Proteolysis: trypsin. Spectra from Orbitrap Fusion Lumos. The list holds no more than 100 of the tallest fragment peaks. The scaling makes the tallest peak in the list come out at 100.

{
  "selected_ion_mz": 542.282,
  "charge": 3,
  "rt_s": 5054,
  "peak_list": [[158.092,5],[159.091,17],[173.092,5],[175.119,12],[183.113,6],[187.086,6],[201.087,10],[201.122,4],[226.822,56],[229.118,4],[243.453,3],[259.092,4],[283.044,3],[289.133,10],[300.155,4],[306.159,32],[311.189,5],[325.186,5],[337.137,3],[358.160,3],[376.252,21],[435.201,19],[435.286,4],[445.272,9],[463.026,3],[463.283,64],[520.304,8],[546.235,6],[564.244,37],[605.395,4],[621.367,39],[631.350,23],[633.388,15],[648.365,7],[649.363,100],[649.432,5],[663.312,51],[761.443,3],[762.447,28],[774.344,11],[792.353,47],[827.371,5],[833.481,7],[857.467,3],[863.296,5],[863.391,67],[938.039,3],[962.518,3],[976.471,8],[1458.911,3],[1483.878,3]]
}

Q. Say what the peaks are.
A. 175.119 -> y(1); 306.159 -> y(2); 435.201 -> y(3); 564.244 -> y(4); 663.312 -> y(5); 792.353 -> y(6); 863.391 -> y(7); 976.471 -> y(8); 376.252 -> b(1); 463.283 -> b(2); 649.363 -> b(3); 762.447 -> b(4); 833.481 -> b(5); 962.518 -> b(6); 158.092 -> y(1)-NH3; 289.133 -> y(2)-NH3; 546.235 -> y(4)-H2O; 774.344 -> y(6)-H2O; 445.272 -> b(2)-H2O; 631.350 -> b(3)-H2O; 435.286 -> a(2); 621.367 -> a(3); 173.092 -> internal AE-CO; 201.087 -> internal AE; 201.122 -> internal EV-CO; 229.118 -> internal EV; 259.092 -> internal EE; 300.155 -> internal AEV; 358.160 -> internal EVE; 159.091 -> immonium W

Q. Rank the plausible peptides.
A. (tmtpro)-ASWLAEVEEMR 0.99

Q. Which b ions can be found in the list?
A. b1, b2, b3, b4, b5 and b6.

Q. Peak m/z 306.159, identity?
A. Peak at m/z 306.159, assigned y(2): the last 2 residues (MR), charge 1+.

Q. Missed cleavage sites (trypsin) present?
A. Missed cleavages: none.

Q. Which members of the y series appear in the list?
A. y1, y2, y3, y4, y5, y6, y7 and y8.